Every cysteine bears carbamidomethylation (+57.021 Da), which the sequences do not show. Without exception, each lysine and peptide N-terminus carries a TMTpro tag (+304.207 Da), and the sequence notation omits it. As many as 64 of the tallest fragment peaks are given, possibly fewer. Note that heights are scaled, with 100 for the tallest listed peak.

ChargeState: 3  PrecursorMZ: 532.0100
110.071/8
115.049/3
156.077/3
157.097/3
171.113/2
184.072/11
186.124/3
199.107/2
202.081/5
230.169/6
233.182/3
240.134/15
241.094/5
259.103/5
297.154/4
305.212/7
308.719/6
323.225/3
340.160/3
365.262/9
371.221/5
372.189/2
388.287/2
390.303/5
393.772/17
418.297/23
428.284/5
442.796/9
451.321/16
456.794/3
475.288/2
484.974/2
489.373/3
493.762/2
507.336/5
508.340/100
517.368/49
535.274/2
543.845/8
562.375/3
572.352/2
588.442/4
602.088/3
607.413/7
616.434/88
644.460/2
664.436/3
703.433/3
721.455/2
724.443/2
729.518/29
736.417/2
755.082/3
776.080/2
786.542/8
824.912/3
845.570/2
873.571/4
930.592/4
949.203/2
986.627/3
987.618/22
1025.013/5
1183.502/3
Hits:
#1 LVVLGSGGVGK (prob. 99%)
Modified residues: only the fixed ones; Elemental formula: C60[13C]14H130N14[15N]4O19; Calculated mass: 1593.0111 Da; Mass error: -1.8 ppm; Matched intensity: 70%; Bonds covered: 10 of 10; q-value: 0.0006; Measured neutral mass: 1593.008 Da; Stretches of unproven order: none
Fragment ions: 451.321 -> y1 | 508.340 -> y2 | 607.413 -> y3 | 664.436 -> y4 | 721.455 -> y5 | 418.297 -> b1 | 517.368 -> b2 | 616.434 -> b3 | 729.518 -> b4 | 786.542 -> b5 | 873.571 -> b6 | 930.592 -> b7 | 987.618 -> b8 | 390.303 -> a1 | 489.373 -> a2 | 588.442 -> a3 | 115.049 -> int(GG) | 157.097 -> int(GV) | 171.113 -> int(LG) | 184.072 -> int(GSG-18) | 202.081 -> int(GSG) | 259.103 -> int(GSGG) | 305.212 -> cleaved tag

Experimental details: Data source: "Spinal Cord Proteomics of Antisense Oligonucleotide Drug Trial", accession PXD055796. Derived from Homo sapiens. The sample: run type: fraction series; material: spinal cord tissue; extract: high-pH reversed-phase peptide fraction; fraction: 43. enzyme=trypsin. Spectra were recorded on Orbitrap Astral using HCD fragmentation.